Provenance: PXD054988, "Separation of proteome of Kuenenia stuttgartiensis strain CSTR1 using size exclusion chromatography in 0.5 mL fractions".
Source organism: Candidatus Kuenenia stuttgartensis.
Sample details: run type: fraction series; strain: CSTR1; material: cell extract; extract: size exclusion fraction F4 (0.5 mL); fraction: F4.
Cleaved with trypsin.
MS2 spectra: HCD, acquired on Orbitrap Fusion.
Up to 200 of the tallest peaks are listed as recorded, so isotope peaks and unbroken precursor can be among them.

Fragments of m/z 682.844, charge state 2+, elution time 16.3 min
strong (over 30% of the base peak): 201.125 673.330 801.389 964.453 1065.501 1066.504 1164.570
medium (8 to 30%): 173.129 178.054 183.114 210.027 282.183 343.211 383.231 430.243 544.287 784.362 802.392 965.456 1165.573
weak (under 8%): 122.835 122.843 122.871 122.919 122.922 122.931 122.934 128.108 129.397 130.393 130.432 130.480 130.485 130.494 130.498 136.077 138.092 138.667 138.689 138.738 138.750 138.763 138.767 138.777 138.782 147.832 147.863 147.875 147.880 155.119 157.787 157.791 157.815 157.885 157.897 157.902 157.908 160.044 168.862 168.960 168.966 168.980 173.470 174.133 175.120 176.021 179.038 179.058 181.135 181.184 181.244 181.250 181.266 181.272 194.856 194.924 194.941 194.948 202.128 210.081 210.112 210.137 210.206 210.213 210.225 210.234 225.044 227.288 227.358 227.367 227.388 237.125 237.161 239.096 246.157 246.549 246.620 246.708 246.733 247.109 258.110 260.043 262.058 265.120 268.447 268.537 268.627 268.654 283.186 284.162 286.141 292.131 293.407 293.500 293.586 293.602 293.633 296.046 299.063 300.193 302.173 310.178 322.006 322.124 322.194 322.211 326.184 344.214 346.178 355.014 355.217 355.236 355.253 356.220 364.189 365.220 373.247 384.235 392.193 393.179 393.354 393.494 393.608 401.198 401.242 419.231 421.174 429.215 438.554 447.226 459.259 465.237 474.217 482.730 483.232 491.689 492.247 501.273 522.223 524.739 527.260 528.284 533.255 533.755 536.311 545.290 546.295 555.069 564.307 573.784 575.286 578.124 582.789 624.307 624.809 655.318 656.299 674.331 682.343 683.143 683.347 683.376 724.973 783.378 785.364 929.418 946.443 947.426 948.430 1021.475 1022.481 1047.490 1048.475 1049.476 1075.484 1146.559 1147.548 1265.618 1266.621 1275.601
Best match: VTVTYQENSPAR (high)
Molecular formula: C58H93N17O21; Calculated monoisotopic mass: 1363.6732 Da; Matched intensity: 78%; Protein match: S-layer protein (KsCSTR_09970, A0A6G7GLF5); Location: 1114-1125; Species: Kuenenia stuttgartiensis; Peptide ends: one end was not made by the enzyme; Order taken from the database: none
Marked peaks: 175.12: y1+, 246.16: y2+, 343.21: y3+, 430.24: y4+, 544.29: y5+, 673.33: y6+, 801.39: y7+, 401.20: y7++, 964.45: y8+, 482.73: y8++, 1065.50: y9+, 533.26: y9++, 1164.57: y10+, 582.79: y10++, 1265.62: y11+, 201.13: b2+, 300.19: b3+, 401.24: b4+, 564.31: b5+, 326.18: y3-NH3+, 527.26: y5-NH3+, 655.32: y6-H2O+, 656.30: y6-NH3+, 783.38: y7-H2O+, 784.36: y7-NH3+, 392.19: y7-H2O++, 946.44: y8-H2O+, 947.43: y8-NH3+, 474.22: y8-NH3++, 1047.49: y9-H2O+, 1048.48: y9-NH3+, 524.74: y9-NH3++, 1146.56: y10-H2O+, 1147.55: y10-NH3+, 573.78: y10-H2O++, 624.31: y11-H2O++, 183.11: b2-H2O+, 282.18: b3-H2O+, 383.23: b4-H2O+, 546.30: b5-H2O+, 173.13: a2+, 373.25: a4+, 536.31: a5+, 237.13: int. TY-CO, 247.11: int. TY-H2O, 258.11: int. QE, 265.12: int. TY, 284.16: int. TVT-H2O, 292.13: int. YQ, 302.17: int. TVT, 346.18: int. VTY-H2O, 364.19: int. VTY, 393.18: int. TYQ, 421.17: int. YQE, 465.24: int. TVTY, 492.25: int. VTYQ, 522.22: int. TYQE, 136.08: Imm-Y, 174.13: a2+ isotope, 202.13: b2+ isotope, 283.19: b3-H2O+ isotope, 344.21: y3+ isotope, 384.24: b4-H2O+ isotope, 483.23: y8++ isotope, 533.76: y9++ isotope, 545.29: y5+ isotope, 624.81: y11-H2O++ isotope, 674.33: y6+ isotope, 785.36: y7-NH3+ isotope, 802.39: y7+ isotope, 948.43: y8-NH3+ isotope, 965.46: y8+ isotope, 1049.48: y9-NH3+ isotope, 1066.50: y9+ isotope, 1165.57: y10+ isotope, 1266.62: y11+ isotope